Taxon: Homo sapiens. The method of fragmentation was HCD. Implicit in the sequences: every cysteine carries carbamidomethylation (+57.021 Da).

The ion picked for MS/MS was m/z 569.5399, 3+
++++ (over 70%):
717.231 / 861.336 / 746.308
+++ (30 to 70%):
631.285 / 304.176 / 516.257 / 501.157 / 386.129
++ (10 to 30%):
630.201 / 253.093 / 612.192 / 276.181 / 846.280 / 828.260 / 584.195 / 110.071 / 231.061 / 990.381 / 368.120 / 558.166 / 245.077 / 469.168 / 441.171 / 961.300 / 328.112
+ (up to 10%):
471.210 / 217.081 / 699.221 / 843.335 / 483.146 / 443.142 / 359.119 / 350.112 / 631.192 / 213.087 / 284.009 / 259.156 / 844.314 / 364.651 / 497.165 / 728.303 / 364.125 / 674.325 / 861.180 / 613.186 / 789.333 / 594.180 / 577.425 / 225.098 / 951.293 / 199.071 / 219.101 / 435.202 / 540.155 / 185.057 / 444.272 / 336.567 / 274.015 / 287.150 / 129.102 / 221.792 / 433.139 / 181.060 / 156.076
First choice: RFPDDDDESEDHDD (99%)
Modified residues: none; Calculated mass: 1705.5976 Da; Precursor mass error: +0.2 ppm; Explained intensity: 87%; Protein match: Osteomodulin (OMD, Q99983); Location: 382-395; Residues whose order the peaks leave open: R1-F2, P3-D4, H12-D14
Explained peaks: 717.231 [y6] | 861.336 [b7] | 746.308 [b6] | 631.285 [b5] | 304.176 [b2] | 516.257 [b4] | 501.157 [y4] | 386.129 [y3] | 630.201 [y5] | 253.093 [internal DH] | 612.192 [y5-18] | 276.181 [a2] | 846.280 [y7] | 828.260 [y7-18] | 110.071 [imm(H)] | 231.061 [y2-18] | 990.381 [b8] | 368.120 [y3-18] | 558.166 [internal PDDDD] | 245.077 [internal DE] | 469.168 [internal SEDH] | 961.300 [y8] | 328.112 [internal PDD] | 217.081 [internal ES] | 699.221 [y6-18] | 483.146 [y4-18] | 443.142 [internal PDDD] | 359.119 [y6(2+)] | 350.112 [y6-18(2+)] | 213.087 [internal PD] | 844.314 [b7-17] | 364.651 [b6-18(2+)] | 497.165 [internal EDHD] | 728.303 [b6-18] | 225.098 [internal DH-28] | 199.071 [internal ES-18] | 287.150 [b2-17]